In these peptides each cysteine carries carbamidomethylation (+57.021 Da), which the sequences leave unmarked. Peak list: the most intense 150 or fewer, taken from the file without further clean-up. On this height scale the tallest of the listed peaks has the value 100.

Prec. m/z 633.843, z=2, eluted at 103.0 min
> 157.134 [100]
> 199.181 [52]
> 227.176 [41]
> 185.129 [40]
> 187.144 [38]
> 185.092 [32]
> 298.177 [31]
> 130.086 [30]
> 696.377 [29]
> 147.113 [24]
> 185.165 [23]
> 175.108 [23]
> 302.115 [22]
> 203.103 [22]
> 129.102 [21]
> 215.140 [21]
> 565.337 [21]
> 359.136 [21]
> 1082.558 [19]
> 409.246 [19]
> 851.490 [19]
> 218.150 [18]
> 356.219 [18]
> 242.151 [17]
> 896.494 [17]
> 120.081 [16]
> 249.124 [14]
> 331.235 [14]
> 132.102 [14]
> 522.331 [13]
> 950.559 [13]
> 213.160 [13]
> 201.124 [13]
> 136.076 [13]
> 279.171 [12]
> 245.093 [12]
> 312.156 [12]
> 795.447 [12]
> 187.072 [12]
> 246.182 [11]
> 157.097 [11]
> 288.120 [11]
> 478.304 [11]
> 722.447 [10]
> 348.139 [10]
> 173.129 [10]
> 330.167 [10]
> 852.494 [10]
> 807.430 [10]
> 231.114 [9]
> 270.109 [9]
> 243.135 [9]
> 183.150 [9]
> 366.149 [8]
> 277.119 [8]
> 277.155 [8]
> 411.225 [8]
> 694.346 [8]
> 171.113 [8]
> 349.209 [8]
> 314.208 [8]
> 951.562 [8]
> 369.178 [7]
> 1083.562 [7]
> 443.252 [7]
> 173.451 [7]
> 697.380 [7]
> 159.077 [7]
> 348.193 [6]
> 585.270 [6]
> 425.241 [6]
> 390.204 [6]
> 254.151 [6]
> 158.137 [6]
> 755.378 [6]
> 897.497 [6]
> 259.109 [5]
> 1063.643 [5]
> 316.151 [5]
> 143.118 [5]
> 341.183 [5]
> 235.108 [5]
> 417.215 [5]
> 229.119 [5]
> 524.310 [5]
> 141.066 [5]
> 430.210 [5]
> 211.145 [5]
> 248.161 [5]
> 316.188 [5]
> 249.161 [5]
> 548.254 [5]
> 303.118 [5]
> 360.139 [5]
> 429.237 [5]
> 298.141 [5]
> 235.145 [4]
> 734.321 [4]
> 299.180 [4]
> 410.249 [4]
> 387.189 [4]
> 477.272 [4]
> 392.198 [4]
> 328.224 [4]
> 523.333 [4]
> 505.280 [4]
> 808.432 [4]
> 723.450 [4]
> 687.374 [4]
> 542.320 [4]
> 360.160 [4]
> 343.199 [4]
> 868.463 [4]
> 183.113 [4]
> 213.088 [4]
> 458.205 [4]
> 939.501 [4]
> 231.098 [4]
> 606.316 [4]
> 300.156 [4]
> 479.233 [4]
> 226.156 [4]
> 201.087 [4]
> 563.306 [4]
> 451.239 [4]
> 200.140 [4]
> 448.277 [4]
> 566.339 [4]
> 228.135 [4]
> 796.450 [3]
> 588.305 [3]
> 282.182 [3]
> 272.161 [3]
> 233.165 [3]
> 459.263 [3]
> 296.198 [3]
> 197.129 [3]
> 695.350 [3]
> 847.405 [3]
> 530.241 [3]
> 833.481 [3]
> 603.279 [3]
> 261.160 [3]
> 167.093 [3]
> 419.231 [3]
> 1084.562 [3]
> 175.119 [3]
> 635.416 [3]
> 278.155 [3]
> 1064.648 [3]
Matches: {"ALGETVMSFIAK": "high"}
Modifications: none
Monoisotopic mass: 1265.6690 Da
Backbone bonds with an ion: 10 of 11
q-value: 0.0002
Protein's organism: Fusobacterium nucleatum
Measured neutral mass: 1265.671 Da
Labelled peaks: Imm-F 120.08 | y1-H2O 129.10 | y1-NH3 130.09 | y1 147.11 | a2 157.13 | a2 M+1 158.14 | b2 185.13 | y2-H2O 200.14 | y2-NH3 201.12 | y2 218.15 | b3 242.15 | internal GET-H2O 270.11 | internal GET 288.12 | internal LGE 300.16 | internal ETV-H2O 312.16 | y3-NH3 314.21 | internal ETV 330.17 | y3 331.24 | internal MSF-H2O 348.14 | internal SFI 348.19 | internal MSF 366.15 | internal GETV 387.19 | internal SFIA 419.23 | y4 478.30 | internal MSFI 479.23 | y5 565.34 | y5 M+1 566.34 | y6 696.38 | y6 M+1 697.38 | y7 795.45 | y7 M+1 796.45 | y8 896.49 | y8 M+1 897.50 | y10 1082.56 | y10 M+1 1083.56 | y10 M+2 1084.56

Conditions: The sample was sourced from Fusobacterium nucleatum subsp. nucleatum ATCC 23726. Experimental condition: strain: ATCC 23726; material: cells; genome: NZ_CP028109.1. The protease here was trypsin. MS/MS on Orbitrap Fusion, fragmentation by HCD.